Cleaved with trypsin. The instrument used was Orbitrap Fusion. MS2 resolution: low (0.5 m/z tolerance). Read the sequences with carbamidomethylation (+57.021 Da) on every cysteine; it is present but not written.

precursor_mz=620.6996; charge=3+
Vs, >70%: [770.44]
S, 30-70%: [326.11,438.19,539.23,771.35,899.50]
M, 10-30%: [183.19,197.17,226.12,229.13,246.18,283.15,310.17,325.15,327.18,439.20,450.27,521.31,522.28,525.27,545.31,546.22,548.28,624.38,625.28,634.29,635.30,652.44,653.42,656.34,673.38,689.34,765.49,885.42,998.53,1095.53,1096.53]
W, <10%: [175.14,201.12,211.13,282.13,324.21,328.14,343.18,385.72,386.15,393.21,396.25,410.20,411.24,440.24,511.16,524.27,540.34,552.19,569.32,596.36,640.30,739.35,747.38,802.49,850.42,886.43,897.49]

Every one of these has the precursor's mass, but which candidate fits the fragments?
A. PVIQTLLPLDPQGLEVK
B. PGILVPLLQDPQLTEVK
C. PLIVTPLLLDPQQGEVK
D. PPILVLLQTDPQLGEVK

Candidate A: PVIQTLLPLDPQGLEVK.

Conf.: 0.99
Peak assignments: 197.17: b2, 229.13: y2-NH3, 246.18: y2, 282.13: a3, 310.17: b3, 385.72: y7^2, 410.20: a4, 438.19: b4, 521.31: b5-H2O, 539.23: b5, 540.34: b5 13C, 545.31: y5, 548.28: y10^2, 624.38: a6, 634.29: b6-H2O, 635.30: b6-H2O 13C, 652.44: b6 or y12-H2O^2, 656.34: y6-NH3, 673.38: y6, 747.38: b7-H2O, 765.49: b7, 770.44: y7, 771.35: y7 13C, 885.42: y8, 886.43: y8 13C, 998.53: y9, 1095.53: y10, 1096.53: y10 13C